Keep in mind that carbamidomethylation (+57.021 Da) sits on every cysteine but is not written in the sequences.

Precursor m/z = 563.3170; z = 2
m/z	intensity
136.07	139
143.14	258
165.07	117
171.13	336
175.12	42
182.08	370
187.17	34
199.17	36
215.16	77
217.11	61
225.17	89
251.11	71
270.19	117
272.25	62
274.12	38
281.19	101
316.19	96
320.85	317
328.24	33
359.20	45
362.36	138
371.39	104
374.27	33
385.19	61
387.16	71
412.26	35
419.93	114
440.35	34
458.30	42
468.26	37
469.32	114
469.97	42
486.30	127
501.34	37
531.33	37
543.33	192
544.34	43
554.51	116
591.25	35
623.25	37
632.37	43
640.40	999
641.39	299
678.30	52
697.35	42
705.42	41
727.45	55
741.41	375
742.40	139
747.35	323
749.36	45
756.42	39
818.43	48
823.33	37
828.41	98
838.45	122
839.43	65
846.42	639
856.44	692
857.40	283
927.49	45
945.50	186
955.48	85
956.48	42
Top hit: GLVDTPPSALR (prob. 99%)
Calculated monoisotopic mass: 1124.6190 Da | Explained intensity: 60% | Backbone bonds with an ion: 8 of 10 | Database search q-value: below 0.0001
Peak identities:
* 143.14 = a2
* 171.13 = b2
* 175.12 = y1
* 270.19 = b3
* 272.25 = y5^2
* 320.85 = y6^2
* 359.20 = y3
* 362.36 = y7-H2O^2
* 371.39 = y7^2
* 385.19 = b4
* 419.93 = y8-H2O^2
* 458.30 = a5
* 468.26 = b5-H2O
* 486.30 = b5
* 543.33 = y5
* 544.34 = y5 isotope
* 554.51 = precursor-H2O^2
* 640.40 = y6
* 641.39 = y6 isotope
* 741.41 = y7
* 742.40 = y7 isotope
* 749.36 = b8-H2O
* 838.45 = b9
* 856.44 = y8
* 857.40 = y8 isotope
* 955.48 = y9
* 956.48 = y9 isotope

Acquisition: Enzyme: trypsin. MS2 fragmentation method: HCD. Fragments were measured at unit resolution, so match them within 0.5 m/z.